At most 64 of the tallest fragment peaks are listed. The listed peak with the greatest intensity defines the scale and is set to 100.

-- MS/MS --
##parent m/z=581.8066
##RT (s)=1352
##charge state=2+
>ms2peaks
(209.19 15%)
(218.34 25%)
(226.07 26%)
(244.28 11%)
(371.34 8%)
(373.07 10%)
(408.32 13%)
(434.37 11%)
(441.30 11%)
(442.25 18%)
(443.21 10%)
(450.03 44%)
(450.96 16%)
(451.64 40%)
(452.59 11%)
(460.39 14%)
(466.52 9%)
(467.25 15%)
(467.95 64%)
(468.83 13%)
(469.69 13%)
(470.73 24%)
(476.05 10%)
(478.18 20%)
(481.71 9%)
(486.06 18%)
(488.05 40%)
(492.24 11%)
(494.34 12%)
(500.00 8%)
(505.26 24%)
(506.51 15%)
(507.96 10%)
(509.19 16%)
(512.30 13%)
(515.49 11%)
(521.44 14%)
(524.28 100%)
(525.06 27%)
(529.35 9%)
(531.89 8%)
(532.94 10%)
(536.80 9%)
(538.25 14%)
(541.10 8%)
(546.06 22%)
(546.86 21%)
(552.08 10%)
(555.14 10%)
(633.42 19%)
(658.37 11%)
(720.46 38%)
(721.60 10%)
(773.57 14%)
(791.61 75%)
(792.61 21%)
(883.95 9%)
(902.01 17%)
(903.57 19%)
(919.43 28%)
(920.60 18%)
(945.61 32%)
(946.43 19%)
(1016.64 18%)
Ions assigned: y2+ (218.34) | b2-H2O+ (226.07) | b2+ (244.28) | y4+ (434.37) | y9++ (460.39) | b10-H2O++ (500.00) | y5+ (505.26) | b5-H2O+ (512.30) | y10++ (524.28) | y6+ (633.42) | b6+ (658.37) | y7+ (720.46) | y7+ iso1 (721.60) | y8+ (791.61) | y8+ iso1 (792.61) | y9+ (919.43) | y9+ iso1 (920.60) | b9+ (945.61) | b9+ iso1 (946.43) | b10+ (1016.64)
Putative peptide: DKQASKASEAK (almost certain, 99%)
Modified residues: none
Formula: C47H83N15O19
Calculated mass: 1161.5990 Da
Bond coverage: 9 of 10
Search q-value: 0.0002
From protein: ATP-dependent RNA helicase drs1 (drs1, Q09903)
Protein positions: 701-711
Organism: Schizosaccharomyces pombe

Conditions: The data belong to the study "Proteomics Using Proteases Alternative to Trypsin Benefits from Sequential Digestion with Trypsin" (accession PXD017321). Taxon: Schizosaccharomyces pombe OY26. Conditions of this sample: strain: oy26; material: whole cell lysate; extract: in-gel digest with AspN. Protease for the digest: Asp-N. Data were collected with CID fragmentation on LTQ Orbitrap Elite. Fragments were measured at unit resolution, so match them within 0.5 m/z.